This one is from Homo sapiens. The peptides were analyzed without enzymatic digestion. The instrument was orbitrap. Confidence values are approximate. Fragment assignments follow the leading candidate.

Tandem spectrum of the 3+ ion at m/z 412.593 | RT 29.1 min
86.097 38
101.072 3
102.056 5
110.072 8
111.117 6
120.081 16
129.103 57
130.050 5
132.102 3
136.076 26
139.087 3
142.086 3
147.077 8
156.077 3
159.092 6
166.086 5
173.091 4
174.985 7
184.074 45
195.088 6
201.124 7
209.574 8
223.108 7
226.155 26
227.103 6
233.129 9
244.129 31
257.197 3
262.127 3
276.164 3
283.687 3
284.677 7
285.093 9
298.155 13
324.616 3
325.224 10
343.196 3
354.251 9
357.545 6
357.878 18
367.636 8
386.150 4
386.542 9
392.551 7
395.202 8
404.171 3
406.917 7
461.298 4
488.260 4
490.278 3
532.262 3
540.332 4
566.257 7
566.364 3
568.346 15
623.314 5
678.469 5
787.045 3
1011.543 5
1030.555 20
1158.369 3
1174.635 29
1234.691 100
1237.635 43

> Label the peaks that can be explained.
147.08,y1 +Q
244.13,y2 +P
343.20,y3 +V
568.35,y5 +PK
284.68,y5^2
461.30,y8^2 +PKK
540.33,b4
130.05,y1-NH3
227.10,y2-NH3
276.16,y5-NH3^2
298.16,b2-NH3
406.92,precursor-NH3^3
101.07,immonium Q
159.09,immonium W

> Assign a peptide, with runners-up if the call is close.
{"KWPKKPKVPQ": 0.99}

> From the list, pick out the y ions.
y1, y2, y3, y5 and y8.

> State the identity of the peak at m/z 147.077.
Ion: y1. m/z: 147.077. Corresponds to the last residue (Q), charge 1+.

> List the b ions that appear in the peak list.
b4.

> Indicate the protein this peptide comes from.
Ribosomal L1 domain-containing protein 1 (RSL1D1, O76021), residues 479 to 488.